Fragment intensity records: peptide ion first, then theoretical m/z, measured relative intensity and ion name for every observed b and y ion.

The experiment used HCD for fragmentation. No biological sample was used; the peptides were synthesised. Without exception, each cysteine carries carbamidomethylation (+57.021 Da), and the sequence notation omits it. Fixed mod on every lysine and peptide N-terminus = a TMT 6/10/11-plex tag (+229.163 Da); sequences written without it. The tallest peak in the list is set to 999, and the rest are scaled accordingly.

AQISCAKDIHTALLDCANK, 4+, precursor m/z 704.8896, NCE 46
301.2073 90 b1
376.2757 210 y1
429.2659 220 b2
490.3187 190 y2
528.2974 70 b10³⁺
542.3500 120 b3
561.3558 130 y3
561.9799 20 b11³⁺
609.3575 50 b7²⁺
629.3820 60 b4
666.8709 999 b8²⁺
721.3864 80 y4
723.4130 220 b9²⁺
789.4127 30 b5
791.9424 40 b10²⁺
836.4134 90 y5
949.4974 30 y6
1062.5815 20 y7

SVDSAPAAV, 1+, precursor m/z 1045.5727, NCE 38
189.1234 20 y2
260.1605 10 y3
317.2022 300 b1
357.2133 70 y4
416.2707 140 b2
531.2976 999 b3
618.3297 689 b4
689.3668 310 b5
786.4195 50 b6
857.4566 70 b7
928.4937 20 b8

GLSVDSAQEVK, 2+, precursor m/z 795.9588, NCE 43
287.1917 989 b1
376.2757 999 y1
400.2757 639 b2
475.3441 470 y2
487.3078 779 b3
586.3762 290 b4
604.3867 200 y3
701.4031 969 b5
732.4453 120 y4
788.4351 320 b6
803.4824 70 y5
859.4723 210 b7
890.5145 190 y6
987.5308 200 b8
1005.5414 80 y7
1104.6099 20 y8
1116.5735 190 b9
1191.6418 40 y9
1215.6418 40 b10
1304.7260 20 y10